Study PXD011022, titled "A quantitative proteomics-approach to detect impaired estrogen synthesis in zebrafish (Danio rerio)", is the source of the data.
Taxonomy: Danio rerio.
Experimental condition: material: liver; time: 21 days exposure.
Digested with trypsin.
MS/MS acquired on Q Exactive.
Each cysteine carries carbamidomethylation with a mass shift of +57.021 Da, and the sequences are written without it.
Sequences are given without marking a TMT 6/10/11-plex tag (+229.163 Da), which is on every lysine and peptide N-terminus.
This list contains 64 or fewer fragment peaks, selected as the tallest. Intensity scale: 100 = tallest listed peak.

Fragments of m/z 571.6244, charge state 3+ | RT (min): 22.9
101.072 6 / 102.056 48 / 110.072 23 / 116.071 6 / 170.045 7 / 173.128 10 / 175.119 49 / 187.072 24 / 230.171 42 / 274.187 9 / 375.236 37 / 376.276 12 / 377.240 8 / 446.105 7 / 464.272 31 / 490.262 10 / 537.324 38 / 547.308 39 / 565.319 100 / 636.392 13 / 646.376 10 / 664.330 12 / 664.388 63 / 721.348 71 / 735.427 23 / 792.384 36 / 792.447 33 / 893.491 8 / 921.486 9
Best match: FSTVAGEAGSSDTVR (near certain)
Mods: only the fixed ones; Formula: C69[13C]4H118N19[15N]O27; Calculated monoisotopic mass: 1711.8580 Da; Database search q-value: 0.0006; Protein: Catalase (cat, A0A8M1PAV5); Measured neutral mass: 1711.851 Da; Residues whose order the peaks leave open: none
Peak annotations: 102.056 immonium E, 175.119 y1, 187.072 internal GE, 230.171 whole tag, 274.187 y2, 375.236 y3, 377.240 b1, 464.272 b2, 490.262 y4, 537.324 a3, 547.308 b3-H2O, 565.319 b3, 636.392 a4, 646.376 b4-H2O, 664.330 y6, 664.388 b4, 721.348 y7, 735.427 b5, 792.384 y8, 792.447 b6, 893.491 a7, 921.486 b7